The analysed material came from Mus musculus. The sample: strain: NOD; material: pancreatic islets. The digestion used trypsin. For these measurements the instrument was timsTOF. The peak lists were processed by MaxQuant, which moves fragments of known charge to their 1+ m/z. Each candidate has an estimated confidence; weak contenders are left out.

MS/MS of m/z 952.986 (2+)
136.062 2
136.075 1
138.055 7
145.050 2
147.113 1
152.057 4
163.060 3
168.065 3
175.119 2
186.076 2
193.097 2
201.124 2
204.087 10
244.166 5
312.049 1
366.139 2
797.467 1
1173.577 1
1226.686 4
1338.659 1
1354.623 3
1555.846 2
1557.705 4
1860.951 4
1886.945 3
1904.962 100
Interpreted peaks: 175.12 = y1, 797.47 = y7, 1226.69 = y10, 1555.85 = y13, 193.10 = a1, 1904.96 = prec, 136.08 = immonium Y
Putative peptide: [Carbamidomethyl]-YESLELC[Carbamidomethyl]RPVLQQGR, 0.35
Measured neutral mass: 1903.957 Da